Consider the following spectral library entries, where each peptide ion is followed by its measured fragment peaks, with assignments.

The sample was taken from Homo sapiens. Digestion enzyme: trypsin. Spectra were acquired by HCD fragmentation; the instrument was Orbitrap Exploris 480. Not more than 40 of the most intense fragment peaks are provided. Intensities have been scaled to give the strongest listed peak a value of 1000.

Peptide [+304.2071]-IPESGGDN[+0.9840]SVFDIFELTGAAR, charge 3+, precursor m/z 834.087
120.080 | 287 imm. F / 175.071 | 38 / 175.119 | 132 y1 / 201.123 | 45 / 227.102 | 46 int PE / 230.077 | 33 int GGD / 231.097 | 96 / 246.155 | 47 y2 /
263.102 | 39 int FD / 277.117 | 44 int FE / 305.214 | 95 whole tag / 317.109 | 50 int SGGD / 323.225 | 36 / 362.170 | 55 int VFD / 374.214 | 145 y4 / 390.303 | 170 a1 /
417.294 | 38 / 418.298 | 1000 b1 / 451.319 | 36 / 475.261 | 159 y5 / 543.203 | 68 int PESGGD / 588.345 | 186 y6 / 644.393 | 266 b3 / 658.230 | 46 /
717.387 | 219 y7 / 727.252 | 65 / 731.424 | 125 b4 / 745.262 | 38 / 788.446 | 87 b5 / 845.466 | 81 b6 / 864.455 | 477 y8 / 960.492 | 146 b7 /
977.539 | 225 y9 / 1075.522 | 54 b8 / 1092.567 | 268 y10 / 1144.542 | 142 b9-H2O / 1162.552 | 77 b9 / 1239.635 | 355 y11 / 1261.619 | 49 b10 / 1338.702 | 137 y12
ID confidence: secure, 99%

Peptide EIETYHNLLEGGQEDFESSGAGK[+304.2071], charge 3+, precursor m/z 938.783
110.071 | 97 imm. H / 120.081 | 461 imm. F / 138.055 | 191 / 168.065 | 74 / 171.076 | 77 / 175.119 | 74 / 186.087 | 84 int GQ / 189.087 | 76 /
204.086 | 94 / 215.139 | 234 a2 / 233.180 | 155 / 235.107 | 153 / 243.108 | 127 int GGQ / 243.133 | 125 b2 / 258.108 | 77 int QE / 277.118 | 114 int FE /
305.214 | 119 whole tag / 323.225 | 150 / 372.151 | 82 int EGGQ / 451.319 | 304 y1 / 487.177 | 116 / 507.337 | 82 / 508.340 | 1000 y2 / 579.378 | 372 y3 /
636.399 | 759 y4 / 723.430 | 484 y5 / 758.345 | 87 / 773.345 | 138 b6 / 810.462 | 638 y6 / 869.377 | 131 b7-H2O / 871.429 | 114 / 887.388 | 254 b7 /
982.460 | 204 b8-H2O / 1000.471 | 400 b8 / 1086.574 | 85 y8 / 1095.543 | 130 b9-H2O / 1113.555 | 328 b9 / 1224.589 | 152 b10-H2O / 1242.597 | 312 b10 / 1484.703 | 89 b13
ID confidence: secure, 99%

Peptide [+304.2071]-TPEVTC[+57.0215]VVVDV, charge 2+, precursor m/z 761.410
110.071 | 87 / 119.081 | 83 / 120.081 | 794 / 136.075 | 234 / 153.066 | 87 / 159.091 | 147 / 171.149 | 134 / 175.119 | 78 /
177.102 | 64 / 187.107 | 100 / 199.144 | 80 / 215.102 | 117 y2-H2O / 230.170 | 133 / 232.111 | 89 / 233.113 | 127 y2 / 260.106 | 67 /
262.085 | 69 / 305.214 | 154 whole tag / 316.682 | 120 / 323.224 | 164 / 366.216 | 461 / 388.287 | 71 / 404.283 | 66 / 406.261 | 393 b1 /
407.734 | 431 / 416.739 | 204 / 440.282 | 96 / 442.245 | 534 / 451.319 | 337 / 562.350 | 81 / 623.347 | 75 / 632.356 | 1000 b3 /
731.424 | 593 b4 / 814.461 | 358 b5-H2O / 832.472 | 315 b5 / 901.493 | 559 / 964.505 | 72 a6 / 992.502 | 354 b6 / 1000.561 | 76 / 1091.572 | 125 b7
ID confidence: secure, 99%